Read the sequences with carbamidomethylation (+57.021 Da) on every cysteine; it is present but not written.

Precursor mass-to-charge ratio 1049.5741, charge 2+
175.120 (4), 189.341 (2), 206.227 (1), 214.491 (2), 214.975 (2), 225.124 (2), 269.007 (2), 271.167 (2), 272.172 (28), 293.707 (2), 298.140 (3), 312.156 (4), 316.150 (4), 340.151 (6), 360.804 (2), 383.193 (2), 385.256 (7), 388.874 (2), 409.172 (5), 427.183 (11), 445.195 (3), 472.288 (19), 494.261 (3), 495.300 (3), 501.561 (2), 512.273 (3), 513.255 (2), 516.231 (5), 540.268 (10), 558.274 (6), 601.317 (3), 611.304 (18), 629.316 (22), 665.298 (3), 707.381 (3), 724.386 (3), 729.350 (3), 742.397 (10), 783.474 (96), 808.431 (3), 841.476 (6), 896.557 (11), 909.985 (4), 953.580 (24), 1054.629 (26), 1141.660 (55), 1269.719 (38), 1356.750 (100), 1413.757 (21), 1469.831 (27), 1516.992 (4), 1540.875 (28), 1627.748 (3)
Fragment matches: 1356.750 = y13, 783.474 = y7, 1141.660 = y11, 1269.719 = y12, 1540.875 = y15, 272.172 = y2, 1469.831 = y14, 1054.629 = y10, 953.580 = y9, 629.316 = b6, 472.288 = y4, 611.304 = b6-H2O, 896.557 = y8, 427.183 = b4-H2O, 742.397 = b7, 540.268 = b5-H2O, 385.256 = y3, 340.151 = b3-H2O, 558.274 = b5, 316.150 = int. LDS, 175.120 = y1, 445.195 = b4, 298.140 = int. LDS-H2O, 724.386 = b7-H2O, 601.317 = a6, 225.124 = b2-H2O
What it could be:
#1 ELDSLALSQSTGLPTLSLPR: near certain, 99%
Mods: none; Chemical formula: C91H156N24O32; Calculated monoisotopic mass: 2097.1317 Da; Precursor mass error: +0.9 ppm; Bonds covered: 14 of 19; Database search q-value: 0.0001; Protein match: Twinkle mtDNA helicase (Twnk, Q8CIW5); Protein positions: 267-286; Precursor neutral mass: 2097.134 Da

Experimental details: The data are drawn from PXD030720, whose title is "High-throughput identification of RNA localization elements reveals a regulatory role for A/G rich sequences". The analysed material came from Mus musculus. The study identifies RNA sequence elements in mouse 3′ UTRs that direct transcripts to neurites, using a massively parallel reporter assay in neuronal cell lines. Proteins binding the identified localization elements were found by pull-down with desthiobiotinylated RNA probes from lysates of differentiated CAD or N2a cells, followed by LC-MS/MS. Sample details: material: RNA pull-down eluate from differentiated neuronal cell lysate; extract: desthiobiotinylated RNA affinity purification. The protease used was trypsin. Mass spectrometer used: Q Exactive HF. These are deconvoluted peaks, so an ion of higher charge, the precursor included, can appear at its 1+ m/z.